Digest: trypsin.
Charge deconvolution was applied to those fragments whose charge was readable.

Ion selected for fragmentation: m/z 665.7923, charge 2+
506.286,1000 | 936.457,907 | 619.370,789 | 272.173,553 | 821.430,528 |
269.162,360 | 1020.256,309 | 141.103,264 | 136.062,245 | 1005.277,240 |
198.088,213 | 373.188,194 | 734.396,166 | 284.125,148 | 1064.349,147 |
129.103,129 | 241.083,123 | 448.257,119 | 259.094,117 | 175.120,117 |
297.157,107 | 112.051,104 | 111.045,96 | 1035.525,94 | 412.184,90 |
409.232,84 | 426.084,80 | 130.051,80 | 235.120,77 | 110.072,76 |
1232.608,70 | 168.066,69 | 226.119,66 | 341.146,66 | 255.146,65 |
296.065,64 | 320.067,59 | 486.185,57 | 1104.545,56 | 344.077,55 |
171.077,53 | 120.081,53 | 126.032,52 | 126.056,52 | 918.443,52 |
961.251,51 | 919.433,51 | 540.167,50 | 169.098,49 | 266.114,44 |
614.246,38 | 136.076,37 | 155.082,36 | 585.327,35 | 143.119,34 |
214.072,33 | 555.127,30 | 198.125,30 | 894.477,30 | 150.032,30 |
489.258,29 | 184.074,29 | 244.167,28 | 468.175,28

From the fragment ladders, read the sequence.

The precursor sits at m/z 665.7923 with charge 2+, so the neutral mass is 1329.570 Da.

Starting from water plus a proton (19.018), the y series reads from the C-terminus:
y1 175.120: +156.102 = R
y2 272.173: +97.053 = P
y3 409.232: +137.059 = H
y4 506.286: +97.054 = P
y5 619.370: +113.084 = L/I
y6 734.396: +115.026 = D
y7 821.430: +87.034 = S
y8 936.457: +115.027 = D
y9 1035.525: +99.068 = V
Remaining mass between the last y ion and MH+: 295.05 = residues left unassigned

These singly charged ions give only part of the sequence: <gap 295.05>VDSDLPHPR. Any L could be I.

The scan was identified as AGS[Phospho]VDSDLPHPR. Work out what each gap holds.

295.05: AGS[Phospho], 295.057 by calculation
The whole peptide comes to 1329.571 Da, against 1329.570 measured.

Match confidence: very strong, 99%
Peak identities:
| m/z | ion |
|---|---|
| 175.120 | y1 |
| 272.173 | y2 |
| 409.232 | y3 |
| 506.286 | y4 |
| 619.370 | y5 |
| 734.396 | y6 |
| 821.430 | y7 |
| 936.457 | y8 |
| 1035.525 | y9 |
| 296.065 | b3 |
| 255.146 | y2-NH3 |
| 489.258 | y4-NH3 |
| 918.443 | y8-H2O |
| 919.433 | y8-NH3 |
| 1104.545 | y10-H3PO4 |
| 198.088 | b3-H3PO4 |
| 297.157 | b4-H3PO4 |
| 412.184 | b5-H3PO4 |
| 614.246 | b7-H3PO4 |
| 235.120 | internal PH |
| 110.072 | imm H |